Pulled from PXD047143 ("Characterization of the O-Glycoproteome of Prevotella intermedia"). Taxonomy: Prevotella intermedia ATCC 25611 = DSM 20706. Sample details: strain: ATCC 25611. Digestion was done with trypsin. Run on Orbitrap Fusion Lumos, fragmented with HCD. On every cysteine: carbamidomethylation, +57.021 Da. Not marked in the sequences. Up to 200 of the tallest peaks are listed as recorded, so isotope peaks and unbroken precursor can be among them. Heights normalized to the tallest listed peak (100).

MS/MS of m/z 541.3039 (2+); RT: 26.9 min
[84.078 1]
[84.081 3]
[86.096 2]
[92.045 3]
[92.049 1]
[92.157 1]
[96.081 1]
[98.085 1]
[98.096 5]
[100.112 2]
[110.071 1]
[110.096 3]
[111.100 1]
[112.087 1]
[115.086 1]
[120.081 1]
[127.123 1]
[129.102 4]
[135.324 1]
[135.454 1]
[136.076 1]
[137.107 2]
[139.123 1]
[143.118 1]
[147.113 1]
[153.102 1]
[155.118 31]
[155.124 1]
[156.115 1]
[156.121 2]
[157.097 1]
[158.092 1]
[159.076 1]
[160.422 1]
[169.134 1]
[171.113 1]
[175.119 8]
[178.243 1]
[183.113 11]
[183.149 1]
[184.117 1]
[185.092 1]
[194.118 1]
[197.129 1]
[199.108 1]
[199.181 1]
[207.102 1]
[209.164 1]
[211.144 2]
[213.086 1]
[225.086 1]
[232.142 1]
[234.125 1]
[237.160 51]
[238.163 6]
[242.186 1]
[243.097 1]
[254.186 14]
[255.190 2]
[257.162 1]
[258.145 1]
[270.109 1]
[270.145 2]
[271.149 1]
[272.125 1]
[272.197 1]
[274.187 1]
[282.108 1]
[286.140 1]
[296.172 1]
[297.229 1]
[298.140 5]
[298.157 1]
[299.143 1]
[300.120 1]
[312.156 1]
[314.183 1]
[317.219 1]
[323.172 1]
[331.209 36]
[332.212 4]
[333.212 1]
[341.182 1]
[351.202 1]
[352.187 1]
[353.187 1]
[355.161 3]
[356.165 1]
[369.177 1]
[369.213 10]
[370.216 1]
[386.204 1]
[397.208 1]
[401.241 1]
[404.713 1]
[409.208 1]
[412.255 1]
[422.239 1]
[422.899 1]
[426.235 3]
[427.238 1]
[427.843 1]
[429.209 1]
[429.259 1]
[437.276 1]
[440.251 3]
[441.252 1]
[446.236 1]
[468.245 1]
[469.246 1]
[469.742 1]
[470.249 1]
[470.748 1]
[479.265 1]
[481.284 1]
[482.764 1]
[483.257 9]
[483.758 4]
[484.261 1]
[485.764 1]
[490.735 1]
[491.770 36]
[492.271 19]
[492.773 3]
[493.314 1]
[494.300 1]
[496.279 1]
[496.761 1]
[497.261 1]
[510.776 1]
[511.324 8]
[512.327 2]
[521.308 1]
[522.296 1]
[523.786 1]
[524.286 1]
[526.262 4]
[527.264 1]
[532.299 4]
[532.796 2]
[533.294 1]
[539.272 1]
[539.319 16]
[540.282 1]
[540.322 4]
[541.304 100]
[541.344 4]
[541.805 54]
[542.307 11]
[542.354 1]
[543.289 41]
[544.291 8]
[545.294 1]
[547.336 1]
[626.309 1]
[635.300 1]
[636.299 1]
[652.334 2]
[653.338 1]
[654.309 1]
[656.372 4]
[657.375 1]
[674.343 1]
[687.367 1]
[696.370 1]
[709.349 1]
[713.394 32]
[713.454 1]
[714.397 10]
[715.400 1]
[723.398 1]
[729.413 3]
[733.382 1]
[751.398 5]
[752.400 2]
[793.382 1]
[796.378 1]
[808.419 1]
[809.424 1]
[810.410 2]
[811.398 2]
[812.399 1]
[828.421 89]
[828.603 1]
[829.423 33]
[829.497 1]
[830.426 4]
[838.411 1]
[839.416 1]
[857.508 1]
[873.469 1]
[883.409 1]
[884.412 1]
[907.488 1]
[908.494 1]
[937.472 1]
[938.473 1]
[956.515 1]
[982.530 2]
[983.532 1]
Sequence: (+26.02)-VKDGLPDGVR, probability 80%; or other, probability 20%
Measured neutral mass: 1080.593 Da
Peak identities: imm. K-NH3 (84.081), imm. L/I (86.096), a1 (98.096), imm. R-NH3 (112.087), int(GV-CO) (129.102), int(GL-CO) (143.118), int(GV) (157.097), y1-NH3 (158.092), int(GL) (171.113), y1 (175.119), int(LP-CO) (183.149), int(PD-CO) (185.092), int(LP) (211.144), int(PD) (213.086), b2-NH3 (237.160), b2-NH3 isotope (238.163), b2 (254.186), b2 isotope (255.190), y2-NH3 (257.162), int(PDG) (270.109), int(DGV) (272.125), y2 (274.187), int(DGL) (286.140), y3-NH3 (314.183), y3 (331.209), y3 isotope (332.212), y3 2nd isotope (333.212), b3-H2O (351.202), b3-NH3 (352.187), int(PDGV) (369.177), b3 (369.213), b3 isotope (370.216), b8++ (404.713), b4-NH3 (409.208), b4 (426.235), b4 isotope (427.238), y4-NH3 (429.209), y4 (446.236), y9-NH3++ (470.249), y9-NH3++ isotope (470.748), a5 (511.324), a5 isotope (512.327), b5-H2O (521.308), b5-NH3 (522.296), y5-NH3 (526.262), y5-NH3 isotope (527.264), precursor-H2O++ (532.299), precursor-H2O++ isotope (532.796), precursor-H2O++ 2nd isotope (533.294), b5 (539.319), b5 isotope (540.322), precursor++ (541.304), precursor++ isotope (541.805), precursor++ 2nd isotope (542.307), y5 (543.289), y5 isotope (544.291), y5 2nd isotope (545.294), y6 (656.372), y6 isotope (657.375), y7-NH3 (696.370), y7 (713.394), y7 isotope (714.397), y7 2nd isotope (715.400), a7 (723.398), b7-H2O (733.382), b7 (751.398), b7 isotope (752.400), b8 (808.419), b8 isotope (809.424), y8-H2O (810.410), y8-NH3 (811.398), y8-NH3 isotope (812.399), y8 (828.421), y8 isotope (829.423), y8 2nd isotope (830.426), b9 (907.488), b9 isotope (908.494), y9 (956.515)